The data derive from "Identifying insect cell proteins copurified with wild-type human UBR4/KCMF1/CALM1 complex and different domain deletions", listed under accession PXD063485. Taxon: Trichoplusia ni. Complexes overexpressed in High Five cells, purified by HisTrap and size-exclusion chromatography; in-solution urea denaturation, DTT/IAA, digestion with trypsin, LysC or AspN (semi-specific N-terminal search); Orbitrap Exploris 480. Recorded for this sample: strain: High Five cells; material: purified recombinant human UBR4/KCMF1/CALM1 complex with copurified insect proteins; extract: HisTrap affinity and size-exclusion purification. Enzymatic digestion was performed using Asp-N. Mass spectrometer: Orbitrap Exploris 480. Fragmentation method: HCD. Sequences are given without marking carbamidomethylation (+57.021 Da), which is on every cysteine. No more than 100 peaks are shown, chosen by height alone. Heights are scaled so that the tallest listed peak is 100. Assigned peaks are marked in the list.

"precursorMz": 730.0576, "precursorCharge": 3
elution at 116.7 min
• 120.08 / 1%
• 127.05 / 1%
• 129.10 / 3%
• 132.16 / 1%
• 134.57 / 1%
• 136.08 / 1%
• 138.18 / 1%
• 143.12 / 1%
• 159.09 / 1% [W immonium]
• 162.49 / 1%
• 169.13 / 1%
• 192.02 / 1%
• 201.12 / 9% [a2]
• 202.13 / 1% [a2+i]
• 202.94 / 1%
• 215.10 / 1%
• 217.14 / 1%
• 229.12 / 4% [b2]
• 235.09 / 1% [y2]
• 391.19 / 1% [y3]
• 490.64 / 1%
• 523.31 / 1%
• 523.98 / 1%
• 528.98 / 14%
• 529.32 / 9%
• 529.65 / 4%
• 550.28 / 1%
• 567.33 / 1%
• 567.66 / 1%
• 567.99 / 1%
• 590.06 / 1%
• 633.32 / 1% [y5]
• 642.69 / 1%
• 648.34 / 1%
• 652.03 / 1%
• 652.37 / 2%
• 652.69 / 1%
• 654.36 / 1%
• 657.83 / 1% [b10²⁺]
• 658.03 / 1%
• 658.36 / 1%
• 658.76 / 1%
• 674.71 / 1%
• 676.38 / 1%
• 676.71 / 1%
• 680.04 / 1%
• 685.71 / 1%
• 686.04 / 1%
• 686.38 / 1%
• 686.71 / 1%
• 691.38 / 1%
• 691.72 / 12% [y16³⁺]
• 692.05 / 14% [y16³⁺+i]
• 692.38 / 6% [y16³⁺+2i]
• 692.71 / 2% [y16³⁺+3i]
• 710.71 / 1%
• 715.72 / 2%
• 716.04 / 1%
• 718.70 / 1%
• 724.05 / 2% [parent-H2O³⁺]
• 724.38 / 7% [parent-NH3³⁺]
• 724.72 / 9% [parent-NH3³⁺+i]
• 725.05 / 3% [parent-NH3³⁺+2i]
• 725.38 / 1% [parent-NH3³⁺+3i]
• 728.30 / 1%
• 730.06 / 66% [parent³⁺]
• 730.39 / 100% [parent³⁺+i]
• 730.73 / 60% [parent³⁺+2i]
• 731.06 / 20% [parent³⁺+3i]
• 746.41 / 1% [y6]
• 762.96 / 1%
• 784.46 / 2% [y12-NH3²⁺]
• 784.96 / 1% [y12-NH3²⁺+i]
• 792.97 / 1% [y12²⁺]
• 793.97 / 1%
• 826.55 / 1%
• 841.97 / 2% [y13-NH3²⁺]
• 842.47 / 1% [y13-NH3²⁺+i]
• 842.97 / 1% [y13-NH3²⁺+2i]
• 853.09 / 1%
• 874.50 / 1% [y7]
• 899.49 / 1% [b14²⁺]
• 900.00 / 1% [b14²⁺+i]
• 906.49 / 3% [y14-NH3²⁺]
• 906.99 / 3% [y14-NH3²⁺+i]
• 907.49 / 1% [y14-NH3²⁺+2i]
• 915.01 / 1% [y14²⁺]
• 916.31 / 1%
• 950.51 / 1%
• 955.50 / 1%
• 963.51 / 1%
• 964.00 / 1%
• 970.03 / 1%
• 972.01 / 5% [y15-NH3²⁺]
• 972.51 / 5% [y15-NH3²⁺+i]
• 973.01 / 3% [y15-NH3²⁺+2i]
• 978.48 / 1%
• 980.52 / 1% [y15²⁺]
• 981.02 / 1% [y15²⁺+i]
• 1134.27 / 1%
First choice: DIMEDWRLVRKLLERTD
Match probability: 99%
Elemental formula: C95H158N28O29S; Theoretical neutral mass: 2187.1470 Da; Error: +1.8 ppm; Bond coverage: 9 of 16; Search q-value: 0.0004; From protein: Breast cancer metastasis-suppressor 1-like protein (LOC113503653, A0A7E5WMY6); Location: 210-226; Species: Trichoplusia ni